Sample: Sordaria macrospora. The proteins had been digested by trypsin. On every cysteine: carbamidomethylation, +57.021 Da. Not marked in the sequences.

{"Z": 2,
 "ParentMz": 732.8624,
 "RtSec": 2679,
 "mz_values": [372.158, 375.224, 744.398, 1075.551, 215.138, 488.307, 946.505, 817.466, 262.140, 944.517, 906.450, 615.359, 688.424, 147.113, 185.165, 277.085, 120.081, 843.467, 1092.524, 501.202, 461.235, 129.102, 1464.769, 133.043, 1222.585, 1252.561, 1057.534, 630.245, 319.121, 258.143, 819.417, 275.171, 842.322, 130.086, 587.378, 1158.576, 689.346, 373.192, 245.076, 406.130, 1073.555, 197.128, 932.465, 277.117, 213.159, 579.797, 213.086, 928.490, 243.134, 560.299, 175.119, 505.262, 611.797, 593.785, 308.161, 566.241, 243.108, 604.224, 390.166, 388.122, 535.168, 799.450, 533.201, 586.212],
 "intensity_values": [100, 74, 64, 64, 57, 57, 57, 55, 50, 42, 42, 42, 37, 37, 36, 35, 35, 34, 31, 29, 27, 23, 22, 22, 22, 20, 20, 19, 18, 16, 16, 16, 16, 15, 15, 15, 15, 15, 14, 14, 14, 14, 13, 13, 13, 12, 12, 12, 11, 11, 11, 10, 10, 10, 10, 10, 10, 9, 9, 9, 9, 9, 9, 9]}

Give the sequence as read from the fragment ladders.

Precursor neutral mass is 1463.710 Da (m/z 732.8624, charge state 2+).

Start at 19.018 (water plus a proton) and follow the y series from the C-terminus:
y1 147.113: +128.095 = K
y2 262.140: +115.027 = D
y3 375.224: +113.084 = L/I
y4 488.307: +113.083 = L/I
y5 587.378: +99.071 = V
y6 688.424: +101.046 = T
y7 817.466: +129.042 = E
y8 946.505: +129.039 = E
y9 1075.551: +129.046 = E
y10 1222.585: +147.034 = M(+15.99)
Last y -> MH+ (whole peptide): 242.13 = a gap consistent with E + L/I, or K + N

Take a proton (1.007) as the start and read the b series from the N-terminus:
b2 243.134: +242.127 = a gap consistent with E + L/I, or K + N
b3 390.166: +147.032 = M(+15.99)

Partial sequence: [242.127 Da]M[+15.9949]EEETVLLDK. L = Leu or Ile.

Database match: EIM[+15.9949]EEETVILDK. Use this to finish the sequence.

The gap of 242.127 is EI, calculated 242.127.
Calculated mass 1463.707 Da; observed 1463.710 Da.

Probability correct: 0.99
What each peak is: 129.102 y1-H2O; 130.086 y1-NH3; 147.113 y1; 185.165 VI-CO internal; 213.159 VI internal; 215.138 a2; 243.134 b2; 262.140 y2; 277.085 M[+15.9949]E internal; 372.158 b3-H2O; 375.224 y3; 390.166 b3; 406.130 M[+15.9949]EE internal; 488.307 y4; 501.202 b4-H2O; 535.168 M[+15.9949]EEE internal; 579.797 y10-CH4SO 2+; 587.378 y5; 611.797 y10 2+; 630.245 b5-H2O; 688.424 y6; 799.450 y7-H2O; 817.466 y7; 928.490 y8-H2O; 946.505 y8; 1057.534 y9-H2O; 1075.551 y9; 1222.585 y10
Apparently also in the isolation window: EDFETVEGQAALR [z=2] - 175.119 y1; 245.076 b2; 615.359 y6; 744.398 y7; 843.467 y8; 944.517 y9; 1073.555 y10